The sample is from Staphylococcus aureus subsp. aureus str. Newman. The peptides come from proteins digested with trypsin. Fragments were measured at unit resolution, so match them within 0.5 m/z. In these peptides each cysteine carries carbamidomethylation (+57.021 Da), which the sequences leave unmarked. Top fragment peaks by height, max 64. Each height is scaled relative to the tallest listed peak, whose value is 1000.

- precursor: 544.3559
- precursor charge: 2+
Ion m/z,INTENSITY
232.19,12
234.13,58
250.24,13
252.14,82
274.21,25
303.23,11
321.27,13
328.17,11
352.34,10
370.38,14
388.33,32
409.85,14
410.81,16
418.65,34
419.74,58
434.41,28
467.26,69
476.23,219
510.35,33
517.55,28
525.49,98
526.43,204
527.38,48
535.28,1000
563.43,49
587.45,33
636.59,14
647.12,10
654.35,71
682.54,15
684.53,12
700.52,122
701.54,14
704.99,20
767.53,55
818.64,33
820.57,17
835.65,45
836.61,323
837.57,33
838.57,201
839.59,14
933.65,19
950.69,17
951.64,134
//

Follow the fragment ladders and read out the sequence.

With m/z 544.3559 and charge 2+, the precursor has a neutral mass of 1086.697 Da.

Start at 19.018 (water plus a proton) and follow the y series from the C-terminus:
y 252.14: +233.12 = an unresolved gap
y 388.33: +136.19 = an unresolved gap
y 525.49: +137.16 = H
y 654.35: +128.86 = E
y 767.53: +113.18 = L/I
y 838.57: +71.04 = A
y 951.64: +113.07 = L/I
Mass difference, last y ion to MH+: 136.06 = an unresolved gap

Here is the b series, read from the N-terminus and starting from a proton (1.007):
b 434.41: +433.40 = an unresolved gap
b 563.43: +129.02 = E
b 700.52: +137.09 = H
b 836.61: +136.09 = an unresolved gap
Between the last b ion and the whole peptide (MH+ - H2O): 233.08 = an unresolved gap

Together the steps give (136.06 Da)LALEH(136.09 Da)(233.12 Da), with each open stretch written as its mass. I and L are not distinguished.

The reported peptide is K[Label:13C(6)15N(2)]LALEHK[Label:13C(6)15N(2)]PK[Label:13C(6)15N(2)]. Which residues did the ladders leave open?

Gap 136.06 -> K[Label:13C(6)15N(2)] (136.109)
Gap 136.09 -> K[Label:13C(6)15N(2)] (136.109)
Gap 233.12 -> PK[Label:13C(6)15N(2)] (233.162)
The peptide's calculated mass is 1086.698 Da.

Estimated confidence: almost certain, 99%
Ions assigned: 535.28 -> precursor-H2O++; 836.61 -> b7; 476.23 -> y8++; 838.57 -> y7; 951.64 -> y8; 700.52 -> b6; 525.49 -> y4; 252.14 -> y2; 654.35 -> y5; 234.13 -> y2-H2O; 419.74 -> y7++; 767.53 -> y6; 563.43 -> b5; 837.57 -> b7 13C; 818.64 -> b7-H2O; 388.33 -> y3; 434.41 -> b4; 701.54 -> b6 13C; 839.59 -> y7 13C